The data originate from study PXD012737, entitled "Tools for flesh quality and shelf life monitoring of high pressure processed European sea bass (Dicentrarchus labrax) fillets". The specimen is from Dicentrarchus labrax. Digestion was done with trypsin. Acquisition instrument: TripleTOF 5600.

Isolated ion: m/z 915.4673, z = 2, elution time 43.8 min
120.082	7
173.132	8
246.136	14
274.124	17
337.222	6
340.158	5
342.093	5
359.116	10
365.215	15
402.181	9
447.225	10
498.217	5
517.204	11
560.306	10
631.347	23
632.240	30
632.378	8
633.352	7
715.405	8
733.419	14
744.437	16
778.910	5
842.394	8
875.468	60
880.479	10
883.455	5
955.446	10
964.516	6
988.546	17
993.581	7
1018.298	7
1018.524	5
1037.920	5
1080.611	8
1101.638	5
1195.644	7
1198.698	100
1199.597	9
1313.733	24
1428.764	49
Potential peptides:
1. C(pam)VQDDPLIMLALNSAR (99%)
Formula: C77H132N22O25S2; Calculated mass: 1828.9175 Da; Share of listed intensity explained: 70%; Bonds covered: 11 of 15; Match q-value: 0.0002; Measured neutral mass: 1828.920 Da; Order taken from the database: C1-V2, N13-R16
Fragment annotation: b2 = 274.124 | b3 = 402.181 | y4 = 447.225 | b4 = 517.204 | y5 = 560.306 | y6 = 631.347 | b5 = 632.240 | y7 = 744.437 | y14++ = 778.910 | y8 = 875.468 | b8 = 955.446 | y9 = 988.546 | y10 = 1101.638 | y11 = 1198.698 | b10 = 1199.597 | y12 = 1313.733 | y13 = 1428.764